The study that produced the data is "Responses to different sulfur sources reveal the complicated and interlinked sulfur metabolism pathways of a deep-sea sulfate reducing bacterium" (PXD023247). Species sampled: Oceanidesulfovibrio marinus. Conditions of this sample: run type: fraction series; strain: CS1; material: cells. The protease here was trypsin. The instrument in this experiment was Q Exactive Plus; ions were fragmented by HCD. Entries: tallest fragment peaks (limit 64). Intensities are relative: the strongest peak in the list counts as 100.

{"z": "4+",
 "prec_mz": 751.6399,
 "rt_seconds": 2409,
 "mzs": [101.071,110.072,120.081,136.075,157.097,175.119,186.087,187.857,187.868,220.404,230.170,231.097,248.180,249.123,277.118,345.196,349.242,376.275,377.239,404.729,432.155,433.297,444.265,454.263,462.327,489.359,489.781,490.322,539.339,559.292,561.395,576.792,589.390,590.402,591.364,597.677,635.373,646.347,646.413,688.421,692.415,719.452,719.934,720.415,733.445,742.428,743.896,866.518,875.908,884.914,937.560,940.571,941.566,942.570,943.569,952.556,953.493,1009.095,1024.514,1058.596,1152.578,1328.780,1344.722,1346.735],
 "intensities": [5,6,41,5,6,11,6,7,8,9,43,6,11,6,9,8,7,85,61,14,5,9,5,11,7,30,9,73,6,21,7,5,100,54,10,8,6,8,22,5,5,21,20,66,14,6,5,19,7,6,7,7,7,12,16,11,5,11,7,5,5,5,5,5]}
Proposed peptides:
1) VGGSGGGRPDLAQAGGTDASGINAAFETLK[TMT6plex] (confidence 90%)
Mods: a TMT 6/10/11-plex tag on K30; Molecular formula: C124[13C]4H208N37[15N]O45; Precursor error: +1.5 ppm; Measured neutral mass: 3002.530 Da
Interpreted peaks: 376.275 y1 | 489.359 y2 | 590.402 y3 | 719.452 y4 | 866.518 y5 | 937.560 y6 | 157.097 b2 | 1024.514 b12 | 1152.578 b13 | 576.792 b13++ | 884.914 b21++ | 875.908 b21-H2O++ | 186.087 int AGG | 101.071 Imm-Q | 120.081 Imm-F | 230.170 cleaved tag